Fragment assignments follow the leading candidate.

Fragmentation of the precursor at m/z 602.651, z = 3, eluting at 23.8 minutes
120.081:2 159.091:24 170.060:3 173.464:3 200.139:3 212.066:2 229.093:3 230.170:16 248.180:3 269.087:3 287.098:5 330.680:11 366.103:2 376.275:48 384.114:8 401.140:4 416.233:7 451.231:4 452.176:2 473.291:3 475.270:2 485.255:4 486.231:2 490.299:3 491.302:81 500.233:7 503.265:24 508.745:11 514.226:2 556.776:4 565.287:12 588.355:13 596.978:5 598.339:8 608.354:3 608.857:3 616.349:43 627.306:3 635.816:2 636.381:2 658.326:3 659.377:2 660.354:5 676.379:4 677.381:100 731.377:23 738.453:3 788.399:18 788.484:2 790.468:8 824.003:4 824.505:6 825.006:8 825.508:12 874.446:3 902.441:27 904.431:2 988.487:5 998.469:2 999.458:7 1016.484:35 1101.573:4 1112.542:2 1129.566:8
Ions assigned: y1 376.275 | y2 491.302 | y3 677.381 | y4 790.468 | b2 416.233 | b3 503.265 | b4 616.349 | b5 731.377 | b6 788.399 | b7 902.441 | b8 1016.484 | b9 1129.566 | y2-H2O 473.291 | y3-H2O 659.377 | y3-NH3 660.354 | y3-NH3(2+) 330.680 | b3-H2O 485.255 | b4-H2O 598.339 | b8-H2O 998.469 | b8-NH3 999.458 | b9-NH3 1112.542 | a3 475.270 | a4 588.355 | a7 874.446 | a8 988.487 | a9 1101.573 | precursor-NH3(3+) 596.978 | internal-NN 229.093 | internal-N[+0.9840]GN 287.098 | internal-N[+0.9840]GNN 401.140 | Imm-W 159.091 | cleaved tag 230.170
Candidate peptides:
1) [+229.1629]-GESIN[+0.9840]GNNLWDK[+229.1629]: very strong, 99%
Modifications: a TMT 6/10/11-plex tag on the N-terminus, deamidation on N5 and a TMT 6/10/11-plex tag on K12
Calculated monoisotopic mass: 1804.9361 Da
Bond coverage: 10 of 11
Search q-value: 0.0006
Protein match: SH3b domain-containing protein (CTHT_0064900, G0SG36)
Location: 57-68
Taxon: Chaetomium thermophilum

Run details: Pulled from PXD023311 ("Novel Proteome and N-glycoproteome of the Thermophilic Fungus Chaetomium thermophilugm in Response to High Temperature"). The sample is from Thermochaetoides thermophila. Conditions of this sample: strain: CGMCC 3.17990; material: mycelium; medium: CCM medium; time: 3 days growth; temperature: 30, 50 and 55 °C mixed in one TMT set; fraction: 10. Digestion of the proteins employed trypsin. Data were collected with HCD fragmentation on Q Exactive Plus.